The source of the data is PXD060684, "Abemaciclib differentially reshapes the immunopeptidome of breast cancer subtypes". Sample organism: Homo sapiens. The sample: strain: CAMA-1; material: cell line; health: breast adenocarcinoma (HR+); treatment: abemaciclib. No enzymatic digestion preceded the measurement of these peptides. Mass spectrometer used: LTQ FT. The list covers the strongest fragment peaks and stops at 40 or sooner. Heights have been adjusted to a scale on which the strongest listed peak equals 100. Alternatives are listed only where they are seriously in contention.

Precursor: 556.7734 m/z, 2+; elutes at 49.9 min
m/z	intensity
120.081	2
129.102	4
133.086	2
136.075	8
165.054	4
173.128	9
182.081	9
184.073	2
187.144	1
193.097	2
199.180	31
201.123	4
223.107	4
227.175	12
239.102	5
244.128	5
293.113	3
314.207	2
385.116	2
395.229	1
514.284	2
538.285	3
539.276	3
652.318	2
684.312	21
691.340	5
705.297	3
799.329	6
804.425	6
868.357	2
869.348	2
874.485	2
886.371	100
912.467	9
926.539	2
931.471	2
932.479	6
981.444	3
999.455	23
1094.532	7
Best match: ILSDMRSQY 0.99
Monoisotopic mass: 1111.5332 Da; Cleavages seen: 5 of 8; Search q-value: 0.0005; From protein: Keratin, type I cytoskeletal 19 (KRT19, P08727); Location: 248-256; Organism: Homo sapiens; Observed mass: 1111.532 Da; Residues whose order the peaks leave open: M5-Q8
Marked peaks: {"136.075": "immonium Y", "173.128": "int LS-CO", "182.081": "y1+", "199.180": "a2+", "201.123": "int LS", "227.175": "b2+", "293.113": "y2-NH3+", "314.207": "b3+", "684.312": "y5+", "868.357": "y7-H2O+", "869.348": "y7-NH3+", "886.371": "y7+", "931.471": "b8+", "981.444": "y8-H2O+", "999.455": "y8+"}